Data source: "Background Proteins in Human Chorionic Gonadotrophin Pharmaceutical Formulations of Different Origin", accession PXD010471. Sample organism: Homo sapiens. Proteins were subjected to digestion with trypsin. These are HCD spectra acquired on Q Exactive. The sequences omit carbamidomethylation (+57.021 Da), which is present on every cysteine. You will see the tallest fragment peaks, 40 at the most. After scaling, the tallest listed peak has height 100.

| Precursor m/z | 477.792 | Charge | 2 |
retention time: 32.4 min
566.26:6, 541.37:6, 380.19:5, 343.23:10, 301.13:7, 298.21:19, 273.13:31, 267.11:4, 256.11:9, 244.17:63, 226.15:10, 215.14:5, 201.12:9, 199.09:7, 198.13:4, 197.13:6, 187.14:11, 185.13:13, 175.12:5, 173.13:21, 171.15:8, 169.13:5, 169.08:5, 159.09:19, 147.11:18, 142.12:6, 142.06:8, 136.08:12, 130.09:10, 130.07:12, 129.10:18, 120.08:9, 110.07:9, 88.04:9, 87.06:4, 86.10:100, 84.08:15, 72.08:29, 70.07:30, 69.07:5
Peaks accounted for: immonium L/I = 86.10; y2 = 244.17; a2 = 273.13; immonium P = 70.07; internal IAL = 298.21; immonium W = 159.09; y1 = 147.11; y1-H2O = 129.10; immonium K-NH3 = 84.08; internal IA = 185.13; y2-H2O = 226.15; y1-NH3 = 130.09; b2 = 301.13; y5 = 541.37; a1 = 87.06
Possible peptides:
1. NWIALIPK: good, 95%
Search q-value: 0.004
Protein: RING finger protein 150 (RNF150, Q9ULK6)
Protein positions: 116-123
Species: Homo sapiens
Measured neutral mass: 953.569 Da
Order not fixed by the main ion series: N1-W2, A4-I6